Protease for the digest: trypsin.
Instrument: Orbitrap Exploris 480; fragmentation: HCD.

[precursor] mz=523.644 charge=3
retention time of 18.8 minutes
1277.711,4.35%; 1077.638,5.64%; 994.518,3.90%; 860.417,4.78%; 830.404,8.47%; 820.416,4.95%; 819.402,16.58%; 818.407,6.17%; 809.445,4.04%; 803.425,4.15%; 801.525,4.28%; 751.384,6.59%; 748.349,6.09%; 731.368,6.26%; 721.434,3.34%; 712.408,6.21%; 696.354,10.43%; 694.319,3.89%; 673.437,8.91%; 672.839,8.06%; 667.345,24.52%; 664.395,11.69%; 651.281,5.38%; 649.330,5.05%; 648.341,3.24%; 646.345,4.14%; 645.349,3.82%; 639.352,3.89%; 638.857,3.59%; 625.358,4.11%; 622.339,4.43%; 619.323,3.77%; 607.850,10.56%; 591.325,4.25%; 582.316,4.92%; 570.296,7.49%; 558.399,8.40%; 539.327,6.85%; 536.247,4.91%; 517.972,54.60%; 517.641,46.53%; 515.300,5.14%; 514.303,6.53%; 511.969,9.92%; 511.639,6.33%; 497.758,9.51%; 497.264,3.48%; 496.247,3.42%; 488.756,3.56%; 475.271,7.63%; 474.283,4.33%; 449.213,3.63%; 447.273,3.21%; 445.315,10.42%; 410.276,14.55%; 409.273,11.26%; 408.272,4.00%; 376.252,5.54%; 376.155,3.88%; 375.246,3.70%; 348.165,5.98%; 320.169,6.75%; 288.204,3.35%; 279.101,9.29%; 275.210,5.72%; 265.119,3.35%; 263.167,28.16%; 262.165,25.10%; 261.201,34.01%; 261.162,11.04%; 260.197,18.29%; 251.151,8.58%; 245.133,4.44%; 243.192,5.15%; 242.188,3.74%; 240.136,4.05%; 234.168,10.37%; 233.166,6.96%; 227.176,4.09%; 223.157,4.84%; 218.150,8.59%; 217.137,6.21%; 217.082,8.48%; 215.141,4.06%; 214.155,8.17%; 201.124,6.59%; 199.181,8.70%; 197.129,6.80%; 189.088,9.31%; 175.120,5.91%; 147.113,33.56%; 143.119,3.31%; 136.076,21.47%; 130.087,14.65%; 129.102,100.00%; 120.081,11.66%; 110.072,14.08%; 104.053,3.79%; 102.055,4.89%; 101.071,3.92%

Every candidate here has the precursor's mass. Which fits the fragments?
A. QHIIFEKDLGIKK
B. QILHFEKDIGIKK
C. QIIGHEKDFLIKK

B (QILHFEKDIGIKK). b and y ions matched to peaks: 11 for A, 13 for B and 5 for C.

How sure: very strong
Annotated peaks: 101.071 a1, 102.055 imm(E), 110.072 imm(H), 120.081 imm(F), 129.102 y1-H2O, 130.087 y1-NH3, 147.113 y1, 214.155 a2, 223.157 y4++, 275.210 y2, 445.315 y4, 474.283 b4-H2O, 475.271 b4-NH3, 497.264 b8-H2O++, 497.758 b8-NH3++, 517.641 parent-H2O+++, 517.972 parent-NH3+++, 539.327 y9++, 558.399 y5, 582.316 b10-H2O++, 591.325 b10++, 607.850 y10++, 622.339 b5-NH3, 638.857 b11-H2O++, 639.352 b5, 664.395 y11++, 673.437 y6, 751.384 b6-NH3, 801.525 y7, 994.518 b8-NH3, 1077.638 y9, 1277.711 b11-NH3